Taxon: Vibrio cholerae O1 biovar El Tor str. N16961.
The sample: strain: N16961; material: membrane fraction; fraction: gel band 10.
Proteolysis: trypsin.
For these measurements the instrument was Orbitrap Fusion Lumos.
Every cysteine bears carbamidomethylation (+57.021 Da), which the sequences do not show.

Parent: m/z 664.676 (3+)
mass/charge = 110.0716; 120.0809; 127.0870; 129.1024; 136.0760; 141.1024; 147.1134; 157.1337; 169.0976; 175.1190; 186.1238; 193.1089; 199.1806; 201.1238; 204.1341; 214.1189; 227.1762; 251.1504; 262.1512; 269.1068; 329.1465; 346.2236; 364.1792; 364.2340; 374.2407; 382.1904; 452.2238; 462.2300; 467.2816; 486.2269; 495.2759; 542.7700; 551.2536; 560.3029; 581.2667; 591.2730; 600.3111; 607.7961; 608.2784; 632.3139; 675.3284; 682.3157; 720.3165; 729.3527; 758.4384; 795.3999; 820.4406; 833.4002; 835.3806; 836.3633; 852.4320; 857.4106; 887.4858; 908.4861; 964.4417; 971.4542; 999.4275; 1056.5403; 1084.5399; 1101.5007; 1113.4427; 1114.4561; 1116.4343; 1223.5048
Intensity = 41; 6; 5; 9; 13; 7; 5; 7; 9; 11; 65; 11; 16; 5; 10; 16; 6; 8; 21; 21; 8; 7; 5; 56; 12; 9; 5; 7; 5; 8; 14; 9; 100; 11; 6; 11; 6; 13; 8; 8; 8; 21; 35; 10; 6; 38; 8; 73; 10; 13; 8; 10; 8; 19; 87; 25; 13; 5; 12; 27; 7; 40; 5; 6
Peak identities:
m/z 175.1190: y1 +R
m/z 452.2238: y3 +YN
m/z 581.2667: y4 +E
m/z 682.3157: y5 +T
m/z 795.3999: y6 +I
m/z 908.4861: y7 +I
m/z 600.3111: b5
m/z 729.3527: b6 +E
m/z 857.4106: b7 +Q
m/z 971.4542: b8 +N
m/z 486.2269: b8(2+)
m/z 1084.5399: b9 +L
m/z 542.7700: b9(2+)
m/z 852.4320: b14(2+)
m/z 120.0809: b2-NH3(2+)
m/z 1056.5403: a9
m/z 136.0760: immonium Y
First choice: RVQDTEQNLIITEYNR (99%)
Modifications: none
Molecular formula: C84H138N26O30
Matched intensity: 19%
Protein match: Chemotaxis protein CheV (VC_2006, Q9KQJ2)
Location: 85-100
Precursor neutral mass: 1991.006 Da
Looks chimeric with: ILHMIEEAESR (2+, m/z 664.34): b2 227.1762, y2 262.1512, b3 364.2340, y4 462.2300, b4 495.2759, y5 591.2730, y6 720.3165, y7 833.4002, y8 964.4417, y9 1101.5007